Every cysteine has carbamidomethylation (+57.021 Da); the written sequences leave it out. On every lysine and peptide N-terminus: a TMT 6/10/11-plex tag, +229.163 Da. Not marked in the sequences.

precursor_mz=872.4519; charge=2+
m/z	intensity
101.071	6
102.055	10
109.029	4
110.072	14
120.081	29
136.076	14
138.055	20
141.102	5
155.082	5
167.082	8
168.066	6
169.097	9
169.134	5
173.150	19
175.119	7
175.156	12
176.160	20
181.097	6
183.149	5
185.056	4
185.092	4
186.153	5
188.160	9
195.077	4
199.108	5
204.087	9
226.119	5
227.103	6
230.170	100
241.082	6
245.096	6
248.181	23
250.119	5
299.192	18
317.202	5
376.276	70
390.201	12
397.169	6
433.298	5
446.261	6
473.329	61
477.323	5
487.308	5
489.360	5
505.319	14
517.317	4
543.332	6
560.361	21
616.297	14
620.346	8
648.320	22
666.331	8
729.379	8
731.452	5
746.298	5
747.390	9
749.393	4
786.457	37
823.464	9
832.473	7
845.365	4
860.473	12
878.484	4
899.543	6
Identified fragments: y1 +K (376.276), y2 +P (473.329), y3 +S (560.361), y5 +PE (786.457), y6 +L (899.543), b1 +S(+79.97) (397.169), b4 +FSD (746.298), b5 +V (845.365), y3-17 (543.332), b2-98 (446.261), b4-98 (648.320), b5-98 (747.390), b6-98 (860.473), prec-98^2+ (823.464), imm(E) (102.055), imm(F) (120.081), tag ion (230.170)
Matches: {"S(+79.97)FSDVLPESPK": "likely, 80%", "SFS(+79.97)DVLPESPK": "unlikely, 15%"}
Protein's organism: Homo sapiens
Neutral mass: 1742.889 Da

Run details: Derived from Homo sapiens. The study examines how estrogen signaling in breast cancer cells acts upstream and downstream of mTORC1 by comparing phosphoproteomes of cells treated with estrogen alone or with estrogen plus the mTOR inhibitor rapamycin. The samples were TMT-labelled and pooled, and each run holds all conditions mixed. Experimental condition: strain: MCF-7; material: cells; mixed conditions: estrogen; estrogen plus rapamycin. Instrument used: Q Exactive.